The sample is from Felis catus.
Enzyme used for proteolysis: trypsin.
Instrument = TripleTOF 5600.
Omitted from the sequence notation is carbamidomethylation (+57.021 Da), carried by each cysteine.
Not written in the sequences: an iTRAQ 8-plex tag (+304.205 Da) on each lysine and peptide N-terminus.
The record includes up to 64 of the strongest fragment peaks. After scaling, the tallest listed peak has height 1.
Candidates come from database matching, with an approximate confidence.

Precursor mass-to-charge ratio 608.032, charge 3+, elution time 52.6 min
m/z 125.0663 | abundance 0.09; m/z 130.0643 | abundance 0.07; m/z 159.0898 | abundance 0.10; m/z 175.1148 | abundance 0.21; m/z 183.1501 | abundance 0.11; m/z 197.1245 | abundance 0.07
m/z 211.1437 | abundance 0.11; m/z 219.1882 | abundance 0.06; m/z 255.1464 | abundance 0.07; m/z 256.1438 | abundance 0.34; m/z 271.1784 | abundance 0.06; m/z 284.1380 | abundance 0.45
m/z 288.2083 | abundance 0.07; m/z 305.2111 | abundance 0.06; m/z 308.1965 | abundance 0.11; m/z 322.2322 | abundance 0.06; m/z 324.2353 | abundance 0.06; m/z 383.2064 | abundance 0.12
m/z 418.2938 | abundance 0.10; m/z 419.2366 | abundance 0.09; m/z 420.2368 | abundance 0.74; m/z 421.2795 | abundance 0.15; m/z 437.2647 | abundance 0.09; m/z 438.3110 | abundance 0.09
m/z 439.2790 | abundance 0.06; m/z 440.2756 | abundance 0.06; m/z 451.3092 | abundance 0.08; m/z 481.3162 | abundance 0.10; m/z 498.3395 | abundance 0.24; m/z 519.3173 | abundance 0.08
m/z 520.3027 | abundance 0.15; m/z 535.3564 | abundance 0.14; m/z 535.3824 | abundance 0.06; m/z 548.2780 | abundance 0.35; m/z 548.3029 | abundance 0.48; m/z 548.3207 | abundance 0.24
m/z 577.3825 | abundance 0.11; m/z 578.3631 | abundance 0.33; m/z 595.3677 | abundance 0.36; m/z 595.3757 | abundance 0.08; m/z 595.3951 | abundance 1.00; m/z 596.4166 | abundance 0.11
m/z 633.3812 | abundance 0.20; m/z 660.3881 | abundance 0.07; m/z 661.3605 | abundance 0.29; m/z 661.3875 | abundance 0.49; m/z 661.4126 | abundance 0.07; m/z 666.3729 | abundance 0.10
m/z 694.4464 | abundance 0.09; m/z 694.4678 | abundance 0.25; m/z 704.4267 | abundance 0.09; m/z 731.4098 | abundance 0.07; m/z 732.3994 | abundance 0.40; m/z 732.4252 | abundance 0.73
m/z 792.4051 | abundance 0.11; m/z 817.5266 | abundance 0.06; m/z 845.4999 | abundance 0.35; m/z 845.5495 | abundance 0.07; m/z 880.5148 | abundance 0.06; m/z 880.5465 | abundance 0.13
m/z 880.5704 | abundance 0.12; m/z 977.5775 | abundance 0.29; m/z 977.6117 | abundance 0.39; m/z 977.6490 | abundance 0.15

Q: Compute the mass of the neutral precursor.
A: Neutral mass = 3 × (m/z − 1.00728) = 1821.074 Da.

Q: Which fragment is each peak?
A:
y2 +LR	288.2083
y4 +PL	498.3395
y5 +P	595.3951
y6 +V	694.4678
y7 +W	880.5465
y8 +P	977.6117
b1 +D	420.2368
b2 +Q	548.3029
b3 +L	661.3875
b4 +A	732.4252
b5 +L	845.4999
y2-NH3	271.1784
y4-NH3	481.3162
y5-NH3	578.3631
a2	520.3027
a3	633.3812
a4	704.4267
internal LP-CO	183.1501
internal LP	211.1437
internal PPL	308.1965
immonium W	159.0898

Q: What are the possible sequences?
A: DQLALPWVPPLLR
Assignment confidence: almost certain, 99%

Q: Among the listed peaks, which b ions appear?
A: b1, b2, b3, b4 and b5.

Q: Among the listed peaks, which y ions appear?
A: y2, y4, y5, y6, y7 and y8.

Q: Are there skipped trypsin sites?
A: The peptide contains none.